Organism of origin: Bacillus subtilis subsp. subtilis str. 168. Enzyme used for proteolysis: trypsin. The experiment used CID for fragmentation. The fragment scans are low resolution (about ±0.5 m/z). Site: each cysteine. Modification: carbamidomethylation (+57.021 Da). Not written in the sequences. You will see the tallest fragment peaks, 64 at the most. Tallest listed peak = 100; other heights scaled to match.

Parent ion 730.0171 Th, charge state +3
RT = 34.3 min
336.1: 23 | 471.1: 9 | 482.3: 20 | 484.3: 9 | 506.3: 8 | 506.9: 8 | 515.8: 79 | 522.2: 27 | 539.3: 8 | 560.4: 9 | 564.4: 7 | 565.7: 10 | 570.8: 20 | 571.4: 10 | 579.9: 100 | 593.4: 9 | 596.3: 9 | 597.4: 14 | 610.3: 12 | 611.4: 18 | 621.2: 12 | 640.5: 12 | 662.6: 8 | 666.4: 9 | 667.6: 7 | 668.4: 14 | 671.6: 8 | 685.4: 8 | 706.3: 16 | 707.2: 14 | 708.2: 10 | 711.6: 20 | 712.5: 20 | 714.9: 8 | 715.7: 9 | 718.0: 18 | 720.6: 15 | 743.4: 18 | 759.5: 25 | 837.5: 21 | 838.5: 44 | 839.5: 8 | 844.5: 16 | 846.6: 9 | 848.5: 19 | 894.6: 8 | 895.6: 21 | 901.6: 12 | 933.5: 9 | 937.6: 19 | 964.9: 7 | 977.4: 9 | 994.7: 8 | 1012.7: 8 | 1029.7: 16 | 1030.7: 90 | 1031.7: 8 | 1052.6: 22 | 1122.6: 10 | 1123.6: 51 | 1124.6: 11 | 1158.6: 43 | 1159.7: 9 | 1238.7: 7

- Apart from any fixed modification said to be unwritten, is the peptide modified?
  Yes - oxidation on M1.

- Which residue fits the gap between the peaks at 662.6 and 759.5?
  Taking the difference yields 96.9, in agreement with proline (P), residue mass 97.1.

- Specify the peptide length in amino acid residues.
  Residue count: 19.

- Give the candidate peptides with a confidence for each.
  1. M[Oxidation]REYFTGQEPSSPSMALLK [0.99]

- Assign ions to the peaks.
  y10-H2O²⁺ (506.9), b9²⁺ (579.9), b4 (596.3), y6 (662.6), b12²⁺ (715.7), b5 (743.4), y7 (759.5), b6 (844.5), y8 (846.6), b7 (901.6), y9 (933.5), b17²⁺ (964.9), y10 (1030.7), y10 13C (1031.7), b9 (1158.6), b10-NH3 (1238.7)

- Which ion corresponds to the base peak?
  The peak at m/z 579.9 belongs to b9²⁺, i.e. the first 9 residues (MREYFTGQE), charge 2+.

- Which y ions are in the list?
  y6, y7, y8, y9 and y10.

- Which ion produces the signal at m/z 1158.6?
  The identity of the m/z 1158.6 peak is b9: the first 9 residues (MREYFTGQE), charge 1+.

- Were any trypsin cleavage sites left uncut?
  1 (after R2).